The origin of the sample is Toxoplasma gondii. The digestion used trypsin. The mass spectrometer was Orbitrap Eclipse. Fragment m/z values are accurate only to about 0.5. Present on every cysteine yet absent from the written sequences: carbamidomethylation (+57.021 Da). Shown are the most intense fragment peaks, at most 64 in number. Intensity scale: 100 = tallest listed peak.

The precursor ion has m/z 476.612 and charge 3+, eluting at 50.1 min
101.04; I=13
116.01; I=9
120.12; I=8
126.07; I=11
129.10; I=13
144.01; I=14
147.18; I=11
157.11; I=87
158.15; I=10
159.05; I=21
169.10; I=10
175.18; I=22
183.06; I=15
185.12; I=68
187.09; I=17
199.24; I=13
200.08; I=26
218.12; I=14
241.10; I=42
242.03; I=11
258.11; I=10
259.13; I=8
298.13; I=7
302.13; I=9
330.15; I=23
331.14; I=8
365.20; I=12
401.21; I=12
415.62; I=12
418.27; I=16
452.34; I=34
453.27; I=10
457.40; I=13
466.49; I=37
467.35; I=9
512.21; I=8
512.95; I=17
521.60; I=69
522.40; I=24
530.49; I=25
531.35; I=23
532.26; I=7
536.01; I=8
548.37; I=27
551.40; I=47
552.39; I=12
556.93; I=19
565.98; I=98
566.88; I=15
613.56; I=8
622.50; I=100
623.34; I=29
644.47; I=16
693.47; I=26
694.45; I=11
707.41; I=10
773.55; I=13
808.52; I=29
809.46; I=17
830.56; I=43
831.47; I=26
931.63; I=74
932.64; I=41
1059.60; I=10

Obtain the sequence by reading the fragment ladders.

The 3+ precursor at m/z 476.612 corresponds to a neutral mass of 1426.814 Da.

y series, read from the C-terminus, starting from water plus a proton (19.018):
y1 175.18: +156.16 = R
y3 418.27: +243.09 = a gap consistent with D + K/Q, or E + N, or G + W, or R + S
y4 531.35: +113.08 = L/I
y5 644.47: +113.12 = L/I
y6 773.55: +129.08 = E
y7 830.56: +57.01 = G
y8 931.63: +101.07 = T
y9 1059.60: +127.97 = K/Q
Subtract the last y ion from the whole peptide (MH+): 368.22 = an unassigned stretch

In the b series, reading runs from the N-terminus and begins at a proton (1.007):
b2 185.12: +184.11 = a gap consistent with A + L/I, or P + S
b3 298.13: +113.01 = L/I

Given the precursor mass, the b ion at 298.13 and the y ion at 1059.60 break bonds that are 71.10 apart: A

The steps fix <184.11>LA(K/Q)TGELL<243.09>R, where a mass stands for residues that they leave open. Leu and Ile weigh the same, so both are written L.

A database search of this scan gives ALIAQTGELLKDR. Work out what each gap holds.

Gap 184.11 -> AL (184.121)
Gap 243.09 -> KD (243.122)
Total: 1426.814 Da calculated, 1426.814 Da from the precursor.

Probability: 0.99
Peaks accounted for:
175.18 → y1
418.27 → y3
531.35 → y4
644.47 → y5
773.55 → y6
830.56 → y7
931.63 → y8
466.49 → y8(2+)
1059.60 → y9
530.49 → y9(2+)
565.98 → y10(2+)
622.50 → y11(2+)
185.12 → b2
298.13 → b3
613.56 → y11-18(2+)
157.11 → a2 or y1-18
415.62 → y11(3+) or y7(2+)
532.26 → y4 M+1
831.47 → y7 M+1
932.64 → y8 M+1